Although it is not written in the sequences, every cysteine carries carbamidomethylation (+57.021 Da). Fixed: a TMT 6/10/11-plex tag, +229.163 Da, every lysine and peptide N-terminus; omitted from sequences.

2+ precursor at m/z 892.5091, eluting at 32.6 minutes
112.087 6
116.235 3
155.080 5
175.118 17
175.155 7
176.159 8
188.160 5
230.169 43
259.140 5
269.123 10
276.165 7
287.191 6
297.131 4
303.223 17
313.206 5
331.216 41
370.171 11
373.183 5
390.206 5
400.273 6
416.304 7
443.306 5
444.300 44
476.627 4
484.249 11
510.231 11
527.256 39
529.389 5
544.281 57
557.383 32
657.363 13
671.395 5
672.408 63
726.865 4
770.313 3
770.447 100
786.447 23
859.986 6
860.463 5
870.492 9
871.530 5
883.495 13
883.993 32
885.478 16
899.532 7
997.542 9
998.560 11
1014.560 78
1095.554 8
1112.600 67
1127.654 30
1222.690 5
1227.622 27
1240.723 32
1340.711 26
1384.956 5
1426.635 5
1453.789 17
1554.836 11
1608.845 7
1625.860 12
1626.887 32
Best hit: TLLDNLDLLPGNTR - 99%
Mods: only the fixed ones | Intensity explained: 82% | Backbone bonds with an ion: 12 of 13 | Protein match: SEC24 homolog A, COPII coat complex component (SEC24A, E1BSA7) | Observed mass: 1783.004 Da | Order taken from the database: P10-G11
Identified fragments:
112.087 6 imm. R-NH3
116.235 3 ?
155.080 5 internal PG
175.118 17 y_1
175.155 7 ?
176.159 8 ?
188.160 5 ?
230.169 43 tag ion
259.140 5 y_2-NH3
269.123 10 internal PGN
276.165 7 y_2
287.191 6 ?
297.131 4 ?
303.223 17 a_1
313.206 5 ?
331.216 41 b_1
370.171 11 internal PGNT
373.183 5 y_3-NH3
390.206 5 y_3
400.273 6 ?
416.304 7 a_2
443.306 5 ?
444.300 44 b_2
476.627 4 ?
484.249 11 ?
510.231 11 ?
527.256 39 y_5-NH3
529.389 5 a_3
544.281 57 y_5
557.383 32 b_3
657.363 13 y_6
671.395 5 ?
672.408 63 b_4
726.865 4 ?
770.313 3 ?
770.447 100 y_7
786.447 23 b_5
859.986 6 ?
860.463 5 ?
870.492 9 ?
871.530 5 ?
883.495 13 parent-H2O²⁺
883.993 32 parent-NH3²⁺
885.478 16 y_8
899.532 7 b_6
997.542 9 b_7-NH3
998.560 11 y_9
1014.560 78 b_7
1095.554 8 ?
1112.600 67 y_10
1127.654 30 b_8
1222.690 5 ?
1227.622 27 y_11
1240.723 32 b_9
1340.711 26 y_12
1384.956 5 ?
1426.635 5 ?
1453.789 17 y_13
1554.836 11 ?
1608.845 7 ?
1625.860 12 ?
1626.887 32 ?

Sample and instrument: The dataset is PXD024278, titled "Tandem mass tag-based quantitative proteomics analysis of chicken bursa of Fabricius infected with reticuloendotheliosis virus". The material is from Gallus gallus. Experimental condition: strain: specific-pathogen-free chicken; material: bursa of Fabricius; fraction: 8. Proteins were proteolysed with trypsin. Setup: Q Exactive Plus, HCD.